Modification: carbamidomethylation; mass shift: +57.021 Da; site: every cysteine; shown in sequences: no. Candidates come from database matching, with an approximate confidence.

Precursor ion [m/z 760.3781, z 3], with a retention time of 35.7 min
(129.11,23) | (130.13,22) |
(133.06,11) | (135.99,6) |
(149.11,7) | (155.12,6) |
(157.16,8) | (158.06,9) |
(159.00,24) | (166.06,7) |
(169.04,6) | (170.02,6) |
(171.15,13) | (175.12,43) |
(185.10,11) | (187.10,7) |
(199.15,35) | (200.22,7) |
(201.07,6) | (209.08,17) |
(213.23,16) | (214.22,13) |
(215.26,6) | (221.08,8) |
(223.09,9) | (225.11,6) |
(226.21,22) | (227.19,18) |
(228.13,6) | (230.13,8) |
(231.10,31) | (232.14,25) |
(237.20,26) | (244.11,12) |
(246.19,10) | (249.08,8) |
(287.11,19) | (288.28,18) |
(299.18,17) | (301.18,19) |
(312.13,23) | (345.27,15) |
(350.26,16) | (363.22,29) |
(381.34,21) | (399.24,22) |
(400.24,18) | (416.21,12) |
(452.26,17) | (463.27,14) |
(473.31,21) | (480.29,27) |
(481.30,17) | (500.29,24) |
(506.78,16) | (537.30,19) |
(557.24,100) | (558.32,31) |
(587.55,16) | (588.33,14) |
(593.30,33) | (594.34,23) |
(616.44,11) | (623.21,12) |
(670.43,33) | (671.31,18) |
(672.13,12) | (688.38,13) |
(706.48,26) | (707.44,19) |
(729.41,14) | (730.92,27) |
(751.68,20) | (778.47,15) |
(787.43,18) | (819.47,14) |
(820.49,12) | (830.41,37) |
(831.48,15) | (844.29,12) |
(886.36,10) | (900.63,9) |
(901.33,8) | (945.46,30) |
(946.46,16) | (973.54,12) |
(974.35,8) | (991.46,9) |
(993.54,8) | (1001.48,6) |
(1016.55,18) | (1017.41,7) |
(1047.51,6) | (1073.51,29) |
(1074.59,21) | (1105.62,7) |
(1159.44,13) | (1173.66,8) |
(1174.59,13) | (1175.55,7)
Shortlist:
1. DKHVIIIGGGDTGADCLGTSHR - 99%
Modified residues: only the fixed ones
Chemical formula: C94H155N31O33S
Precursor error: +0.0 ppm
Intensity explained: 47%
Bonds covered: 16 of 21
Order taken from the database: D1-K2, H3-V4, G8-D11
Fragment assignments: 175.12 = y1 +R, 312.13 = y2 +H, 399.24 = y3 +S, 500.29 = y4 +T, 557.24 = y5 +G, 670.43 = y6 +L, 830.41 = y7 +C, 945.46 = y8 +D, 473.31 = y8^2+, 1016.55 = y9 +A, 1073.51 = y10 +G, 1174.59 = y11 +T, 730.92 = y15^2+, 787.43 = y16^2+ +I, 900.63 = y18^2+ +II, 244.11 = b2 +DK, 480.29 = b4 +HV, 593.30 = b5 +I, 706.48 = b6 +I, 819.47 = b7 +I, 1105.62 = b11, 363.22 = b3-18, 463.27 = b4-17, 973.54 = b10-17, 452.26 = a4, 537.30 = y10^2+ or b16^3+, 558.32 = y5 isotope, 671.31 = y6 isotope, 831.48 = y7 isotope, 946.46 = y8 isotope, 974.35 = b10-17 isotope, 1017.41 = y9 isotope, 1074.59 = y10 isotope, 1175.55 = y11 isotope

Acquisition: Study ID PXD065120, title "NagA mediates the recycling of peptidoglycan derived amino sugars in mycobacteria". Species of origin: Mycolicibacterium smegmatis. Experimental condition: material: whole cells; medium: Middlebrook 7H9; time: mid-exponential phase (OD600 0.8); genotype: nagA deletion mutant. The protein sample was treated with trypsin for digestion. The instrument in this experiment was Orbitrap Fusion. Fragment masses are of low resolution, good to about 0.5 m/z.